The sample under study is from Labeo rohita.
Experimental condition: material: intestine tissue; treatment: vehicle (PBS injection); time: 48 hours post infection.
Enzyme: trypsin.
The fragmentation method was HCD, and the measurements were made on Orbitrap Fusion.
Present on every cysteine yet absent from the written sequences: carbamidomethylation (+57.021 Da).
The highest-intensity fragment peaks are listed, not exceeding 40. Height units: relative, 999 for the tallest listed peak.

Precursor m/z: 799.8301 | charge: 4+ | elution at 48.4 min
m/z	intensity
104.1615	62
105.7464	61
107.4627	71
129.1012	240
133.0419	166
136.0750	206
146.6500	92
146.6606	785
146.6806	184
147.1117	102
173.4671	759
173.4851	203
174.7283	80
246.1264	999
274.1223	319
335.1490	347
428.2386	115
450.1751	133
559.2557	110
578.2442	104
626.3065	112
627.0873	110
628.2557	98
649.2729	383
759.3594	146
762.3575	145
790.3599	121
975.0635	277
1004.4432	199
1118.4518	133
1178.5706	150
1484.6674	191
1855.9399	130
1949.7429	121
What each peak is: 335.1490: y2, 450.1751: y3, 578.2442: y4, 649.2729: y5, 762.3575: y6, 1004.4432: y9, 1484.6674: y13, 1118.4518: y19²⁺, 975.0635: y25³⁺, 274.1223: b2, 133.0419: a1, 246.1264: a2, 136.0750: Y immonium
Likeliest peptide: CLYNTDGHSCSECKPGYYGNALAQDCR
Chance of being right: 90%
Mods: only the fixed ones | Backbone bonds with an ion: 9 of 26 | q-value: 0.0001 | Observed mass: 3195.291 Da | Stretches of unproven order: C1-L2, Y3-H8, S9-K14, P15-Y18, G19-A21, C26-R27